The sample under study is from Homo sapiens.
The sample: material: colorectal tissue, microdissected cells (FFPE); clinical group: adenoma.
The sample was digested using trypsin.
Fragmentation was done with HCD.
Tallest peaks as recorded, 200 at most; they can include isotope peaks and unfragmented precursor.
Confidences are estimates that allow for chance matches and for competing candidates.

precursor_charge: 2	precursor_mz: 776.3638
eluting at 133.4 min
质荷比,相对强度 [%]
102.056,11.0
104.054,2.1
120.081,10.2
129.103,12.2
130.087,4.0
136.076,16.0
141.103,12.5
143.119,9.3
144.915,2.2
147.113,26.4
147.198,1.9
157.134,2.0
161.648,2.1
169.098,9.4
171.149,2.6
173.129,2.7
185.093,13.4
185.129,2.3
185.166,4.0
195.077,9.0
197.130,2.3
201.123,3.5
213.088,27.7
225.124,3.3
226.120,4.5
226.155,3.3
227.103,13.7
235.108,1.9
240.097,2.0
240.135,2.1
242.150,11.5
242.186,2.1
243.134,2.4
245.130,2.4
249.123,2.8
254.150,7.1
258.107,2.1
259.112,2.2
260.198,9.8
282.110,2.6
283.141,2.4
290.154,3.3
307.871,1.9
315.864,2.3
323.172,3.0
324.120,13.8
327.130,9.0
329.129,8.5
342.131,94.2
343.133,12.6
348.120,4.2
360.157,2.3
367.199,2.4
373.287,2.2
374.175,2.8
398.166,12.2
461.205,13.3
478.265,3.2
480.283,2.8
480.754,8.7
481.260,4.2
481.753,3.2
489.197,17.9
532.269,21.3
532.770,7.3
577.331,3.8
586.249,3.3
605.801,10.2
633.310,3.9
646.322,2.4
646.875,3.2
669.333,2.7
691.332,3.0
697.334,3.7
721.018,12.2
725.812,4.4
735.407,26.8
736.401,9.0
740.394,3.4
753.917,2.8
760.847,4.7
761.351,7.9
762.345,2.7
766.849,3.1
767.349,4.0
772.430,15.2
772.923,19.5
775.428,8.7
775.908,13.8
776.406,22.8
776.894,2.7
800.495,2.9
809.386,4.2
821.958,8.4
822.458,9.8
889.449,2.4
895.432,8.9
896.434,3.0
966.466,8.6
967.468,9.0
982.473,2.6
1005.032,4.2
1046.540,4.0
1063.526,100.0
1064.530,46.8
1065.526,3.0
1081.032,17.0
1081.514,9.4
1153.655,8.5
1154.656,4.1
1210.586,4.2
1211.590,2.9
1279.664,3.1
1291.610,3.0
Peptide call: DPEFPAC(+57.02)PSALGYK
Est. probability: 99%
Modifications: carbamidomethylation on C7
Elemental formula: C70H102N16O22S
Mass error: +3.6 ppm
Matched intensity: 62%
Cleavages seen: 9 of 13
Protein match: Calpain-8 (CAPN8, A6NHC0)
Annotated peaks: 147.113 (y1), 367.199 (y3), 480.283 (y4), 735.407 (y7), 895.432 (y8), 966.466 (y9), 1063.526 (y10), 532.269 (y10²⁺), 1210.586 (y11), 605.801 (y11²⁺), 213.088 (b2), 342.131 (b3), 489.197 (b4), 586.249 (b5), 129.103 (y1-H2O), 130.087 (y1-NH3), 195.077 (b2-H2O), 324.120 (b3-H2O), 185.093 (a2), 461.205 (a4), 767.349 (prec-H2O²⁺), 141.103 (internal PA-CO), 157.134 (internal AL-CO), 169.098 (internal PA), 185.129 (internal AL), 227.103 (internal PE), 242.150 (internal ALG), 245.130 (internal FP), 329.129 (internal PAC(+57.02)), 374.175 (internal PEF), 102.056 (immonium E), 120.081 (immonium F), 136.076 (immonium Y), 343.133 (b3 isotope), 532.770 (y10²⁺ isotope), 896.434 (y8 isotope), 967.468 (y9 isotope), 1064.530 (y10 isotope), 1065.526 (y10 2nd isotope), 1211.590 (y11 isotope)